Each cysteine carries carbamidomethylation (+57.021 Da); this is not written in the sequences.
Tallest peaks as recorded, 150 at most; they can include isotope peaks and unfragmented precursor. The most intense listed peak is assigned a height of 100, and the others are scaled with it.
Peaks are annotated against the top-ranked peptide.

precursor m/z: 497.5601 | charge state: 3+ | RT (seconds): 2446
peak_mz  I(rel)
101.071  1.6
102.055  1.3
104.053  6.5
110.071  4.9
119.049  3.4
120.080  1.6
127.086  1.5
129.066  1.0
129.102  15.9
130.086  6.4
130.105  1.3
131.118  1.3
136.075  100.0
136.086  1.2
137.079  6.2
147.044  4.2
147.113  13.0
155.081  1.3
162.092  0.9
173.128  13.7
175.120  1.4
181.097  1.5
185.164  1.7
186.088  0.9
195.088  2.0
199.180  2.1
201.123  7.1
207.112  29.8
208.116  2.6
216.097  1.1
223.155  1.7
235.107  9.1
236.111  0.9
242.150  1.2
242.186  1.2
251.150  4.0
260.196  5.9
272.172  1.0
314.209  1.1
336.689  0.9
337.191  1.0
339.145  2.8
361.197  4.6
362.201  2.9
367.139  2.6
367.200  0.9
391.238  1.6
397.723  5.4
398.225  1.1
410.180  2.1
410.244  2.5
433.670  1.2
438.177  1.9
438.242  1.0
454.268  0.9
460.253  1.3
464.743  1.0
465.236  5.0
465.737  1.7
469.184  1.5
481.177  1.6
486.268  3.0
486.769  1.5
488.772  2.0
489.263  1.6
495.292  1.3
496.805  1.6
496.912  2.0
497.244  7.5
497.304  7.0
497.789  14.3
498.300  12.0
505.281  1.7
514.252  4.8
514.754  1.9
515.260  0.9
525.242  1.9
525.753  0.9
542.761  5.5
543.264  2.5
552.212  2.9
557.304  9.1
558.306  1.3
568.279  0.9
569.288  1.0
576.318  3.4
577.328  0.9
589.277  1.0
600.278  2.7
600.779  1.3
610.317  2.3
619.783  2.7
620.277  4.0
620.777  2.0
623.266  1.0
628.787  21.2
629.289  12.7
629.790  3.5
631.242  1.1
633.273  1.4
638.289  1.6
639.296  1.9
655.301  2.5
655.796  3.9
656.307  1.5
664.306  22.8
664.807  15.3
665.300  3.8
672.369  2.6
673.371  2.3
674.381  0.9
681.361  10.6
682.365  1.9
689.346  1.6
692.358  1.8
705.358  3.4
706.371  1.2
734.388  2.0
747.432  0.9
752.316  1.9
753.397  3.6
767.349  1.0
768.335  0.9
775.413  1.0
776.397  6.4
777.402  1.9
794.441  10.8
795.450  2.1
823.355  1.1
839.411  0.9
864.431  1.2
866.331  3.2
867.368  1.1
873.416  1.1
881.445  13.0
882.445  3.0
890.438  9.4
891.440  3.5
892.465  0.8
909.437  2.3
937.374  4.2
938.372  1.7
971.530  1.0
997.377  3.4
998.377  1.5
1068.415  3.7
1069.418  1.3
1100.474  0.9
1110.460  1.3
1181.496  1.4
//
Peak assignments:
ion	m/z
y1 +K	147.113
y2 +L	260.196
y3 +M	391.238
y4 +N	505.281
y5 +A	576.318
y6 +E	705.358
y7 +A	776.397
y8 +N	890.438
y9^2 +H	514.252
y10^2 +G	542.761
y11^2 +D	600.278
y12^2 +G	628.787
y13^2 +A	664.306
b2 +YA	235.107
y1-H2O	129.102
y1-NH3	130.086
y2-H2O	242.186
y8-NH3	873.416
y12-H2O^2	619.783
y12-NH3^2	620.277
y13-H2O^2	655.301
y13-NH3^2	655.796
a2	207.112
internal AG-CO	101.071
internal AG	129.066
internal NA	186.088
internal GH	195.088
immonium E	102.055
immonium M	104.053
immonium H	110.071
immonium Y	136.075
y1-H2O+i	130.105
immonium Y+i	137.079
a2+i	208.116
b2+i	236.111
y9^2+i	514.754
y9^2+2i	515.260
y10^2+i	543.264
y11^2+i	600.779
y12-NH3^2+i	620.777
y12^2+i	629.289
y12^2+2i	629.790
y13^2+i	664.807
y7+i	777.402
y8+i	891.440
Interpretation: YAGDGHNAEANMLK
Confidence in the match: 99%
Mods: none | Molecular formula: C62H95N19O22S | Theoretical neutral mass: 1489.6620 Da | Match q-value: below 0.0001 | Precursor neutral mass: 1489.658 Da | Order taken from the database: none

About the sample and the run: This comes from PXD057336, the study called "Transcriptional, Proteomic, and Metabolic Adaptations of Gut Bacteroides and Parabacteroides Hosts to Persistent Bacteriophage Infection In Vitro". Digestion: trypsin. Spectra were acquired by HCD fragmentation; the instrument was Orbitrap Exploris 480.